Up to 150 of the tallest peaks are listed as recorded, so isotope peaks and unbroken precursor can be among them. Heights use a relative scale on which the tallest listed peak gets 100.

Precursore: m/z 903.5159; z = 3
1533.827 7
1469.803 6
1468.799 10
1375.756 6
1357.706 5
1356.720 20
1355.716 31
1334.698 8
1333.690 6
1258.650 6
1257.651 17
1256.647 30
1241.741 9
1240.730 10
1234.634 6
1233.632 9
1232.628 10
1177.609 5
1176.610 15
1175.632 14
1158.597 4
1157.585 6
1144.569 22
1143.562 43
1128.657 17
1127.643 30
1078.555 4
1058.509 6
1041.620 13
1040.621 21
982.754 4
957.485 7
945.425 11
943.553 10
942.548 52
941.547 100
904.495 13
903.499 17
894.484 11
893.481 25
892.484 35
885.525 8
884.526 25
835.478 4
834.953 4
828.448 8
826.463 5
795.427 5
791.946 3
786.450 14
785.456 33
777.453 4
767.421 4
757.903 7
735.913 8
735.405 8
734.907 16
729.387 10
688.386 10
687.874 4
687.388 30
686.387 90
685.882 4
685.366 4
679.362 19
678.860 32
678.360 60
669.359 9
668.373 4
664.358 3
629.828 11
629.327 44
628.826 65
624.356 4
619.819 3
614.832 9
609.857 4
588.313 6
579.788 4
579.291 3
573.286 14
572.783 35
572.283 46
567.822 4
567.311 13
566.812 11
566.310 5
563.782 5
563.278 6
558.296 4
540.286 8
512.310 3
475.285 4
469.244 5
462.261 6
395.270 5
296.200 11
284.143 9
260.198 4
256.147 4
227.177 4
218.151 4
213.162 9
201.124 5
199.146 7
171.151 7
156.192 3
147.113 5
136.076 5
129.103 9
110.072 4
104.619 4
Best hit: VVTDKGEVEADLVILSVGVVPNSGLAK
How sure: 0.99
Close rivals: none close
Modified residues: none
Formula: C120H206N30O40
Share of listed intensity explained: 72%
Bond coverage: 17 of 26
Protein match: Pyridine nucleotide-disulfide oxidoreductase (C3Y92_14575, A0A4P6HMG7)
Position in protein: 236-262
Precursor neutral mass: 2707.526 Da
Residues the ladder does not order: T3-E7, A10-D11, P21-N22, S23-L25
What each peak is: 129.103 = y1-H2O; 147.113 = y1; 171.151 = a2; 199.146 = b2; 201.124 = y2-NH3; 213.162 = LV internal; 218.151 = y2; 227.177 = IL internal; 296.200 = VVP internal; 469.244 = PNSGL internal; 475.285 = y5; 563.278 = b11-H2O(2+); 563.782 = b11-H2O(2+)+i; 572.283 = b11(2+); 572.783 = b11(2+)+i; 573.286 = b11(2+)+2i; 619.819 = b12-H2O(2+); 628.826 = b12(2+); 629.327 = b12(2+)+i; 629.828 = b12(2+)+2i; 668.373 = y7-H2O; 669.359 = y7-NH3; 678.360 = b13(2+); 678.860 = b13(2+)+i; 679.362 = b13(2+)+2i; 686.387 = y7; 687.388 = y7+i; 688.386 = y7+2i; 729.387 = b7; 734.907 = b14(2+); 735.405 = b14(2+)+i; 735.913 = b14(2+)+2i; 785.456 = y8; 828.448 = b8; 834.953 = b16(2+); 884.526 = y9; 885.525 = y9+i; 941.547 = y10; 942.548 = y10+i; 943.553 = y10+2i; 957.485 = b9; 1040.621 = y11; 1041.620 = y11+i; 1127.643 = y12; 1143.562 = b11; 1144.569 = b11+i; 1240.730 = y13; 1241.741 = y13+i; 1256.647 = b12; 1257.651 = b12+i; 1258.650 = b12+2i; 1355.716 = b13; 1356.720 = b13+i; 1468.799 = b14; 1469.803 = b14+i
Probable co-eluting peptide: AKHQTPLLDQLETGPWPSFVSDIK, 3+, precursor 903.15. Ions: 260.198 = y2; 462.261 = y4; 566.310 = b5; 795.427 = y7; 892.484 = y8; 1333.690 = y12

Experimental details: Sample conditions: material: cells; genotype: wild type; treatment: electron donor: ethanol; dose: 20 mM; medium: sulfate basal medium with cobalt and vitamin B12; time: mid-exponential phase. Proteins were proteolysed with trypsin. Fragmentation by HCD; spectra measured on Orbitrap Exploris 480.